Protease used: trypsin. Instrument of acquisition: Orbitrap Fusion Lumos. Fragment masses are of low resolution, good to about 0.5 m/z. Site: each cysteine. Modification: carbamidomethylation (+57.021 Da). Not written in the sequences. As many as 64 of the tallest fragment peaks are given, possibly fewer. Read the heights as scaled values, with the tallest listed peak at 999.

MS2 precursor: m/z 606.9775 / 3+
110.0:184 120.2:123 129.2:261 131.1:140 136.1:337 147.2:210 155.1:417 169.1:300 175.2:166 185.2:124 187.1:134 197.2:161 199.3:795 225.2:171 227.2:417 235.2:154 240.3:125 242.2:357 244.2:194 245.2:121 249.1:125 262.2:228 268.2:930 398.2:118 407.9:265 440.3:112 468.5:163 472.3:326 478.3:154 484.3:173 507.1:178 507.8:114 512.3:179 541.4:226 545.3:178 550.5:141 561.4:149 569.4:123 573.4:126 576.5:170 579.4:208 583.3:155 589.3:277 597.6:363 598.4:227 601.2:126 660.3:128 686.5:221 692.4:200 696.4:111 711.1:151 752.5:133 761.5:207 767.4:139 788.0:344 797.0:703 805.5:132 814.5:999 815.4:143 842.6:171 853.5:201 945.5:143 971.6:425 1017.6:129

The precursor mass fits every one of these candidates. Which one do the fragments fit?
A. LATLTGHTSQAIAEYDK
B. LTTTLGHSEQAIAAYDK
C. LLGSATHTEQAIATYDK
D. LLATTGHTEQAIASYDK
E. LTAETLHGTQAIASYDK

D
For the b and y ions, the match counts are 12 for A, 7 for B, 7 for C, 14 for D and 8 for E.

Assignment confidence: 99%
Ions assigned:
199.3 → a2
797.0 → y15 2+
227.2 → b2
136.1 → Y immonium
129.2 → y1-H2O
262.2 → y2
147.2 → y1
761.5 → y14 2+
853.5 → y16 2+
244.2 → y2-H2O
110.0 → H immonium
512.3 → y4
583.3 → y5
711.1 → y13 2+
767.4 → y7
660.3 → y12 2+
601.2 → prec-H2O 3+
398.2 → b8 2+
696.4 → y6